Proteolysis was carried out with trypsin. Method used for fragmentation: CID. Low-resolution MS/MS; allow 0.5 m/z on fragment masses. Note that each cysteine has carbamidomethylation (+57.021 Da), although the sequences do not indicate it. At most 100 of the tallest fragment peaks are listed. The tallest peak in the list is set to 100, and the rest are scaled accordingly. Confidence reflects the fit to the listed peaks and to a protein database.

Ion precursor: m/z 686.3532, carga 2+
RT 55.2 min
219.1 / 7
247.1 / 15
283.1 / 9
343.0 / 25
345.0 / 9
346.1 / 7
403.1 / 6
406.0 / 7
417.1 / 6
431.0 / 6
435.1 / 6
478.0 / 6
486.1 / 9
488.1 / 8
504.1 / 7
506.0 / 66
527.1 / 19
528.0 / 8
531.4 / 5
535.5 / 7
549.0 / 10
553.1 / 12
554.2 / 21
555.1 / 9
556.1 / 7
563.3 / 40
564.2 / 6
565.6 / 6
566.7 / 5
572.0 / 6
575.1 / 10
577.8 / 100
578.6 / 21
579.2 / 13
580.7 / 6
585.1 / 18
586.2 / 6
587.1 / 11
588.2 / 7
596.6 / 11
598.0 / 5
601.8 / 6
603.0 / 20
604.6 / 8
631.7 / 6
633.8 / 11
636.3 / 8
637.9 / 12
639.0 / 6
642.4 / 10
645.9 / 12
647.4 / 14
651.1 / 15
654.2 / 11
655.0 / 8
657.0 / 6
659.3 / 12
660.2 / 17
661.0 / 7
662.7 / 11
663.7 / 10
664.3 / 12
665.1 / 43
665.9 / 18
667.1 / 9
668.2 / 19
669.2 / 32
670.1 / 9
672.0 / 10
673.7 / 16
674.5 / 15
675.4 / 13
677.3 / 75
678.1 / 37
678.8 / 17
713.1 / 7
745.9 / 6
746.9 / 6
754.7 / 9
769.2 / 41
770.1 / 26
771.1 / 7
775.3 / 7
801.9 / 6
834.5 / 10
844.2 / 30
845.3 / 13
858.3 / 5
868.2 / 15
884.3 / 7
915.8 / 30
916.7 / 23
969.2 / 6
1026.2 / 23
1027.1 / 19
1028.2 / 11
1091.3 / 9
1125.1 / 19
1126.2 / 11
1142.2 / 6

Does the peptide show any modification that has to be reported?
None to report.

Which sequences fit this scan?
{"VFVGTVSEFCVK": "99%"}

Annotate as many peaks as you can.
mz,ion
406.0,y3 +CVK
553.1,y4 +F
769.2,y6 +SE
868.2,y7 +V
969.2,y8 +T
1026.2,y9 +G
563.3,y10^2 +V
247.1,b2 +VF
403.1,b4 +VG
504.1,b5 +T
603.0,b6 +V
665.1,y5-NH3
486.1,b5-H2O
585.1,b6-H2O
219.1,a2
677.3,p-H2O^2
586.2,b6-H2O 13C
665.9,y5-NH3 13C
770.1,y6 13C
1027.1,y9 13C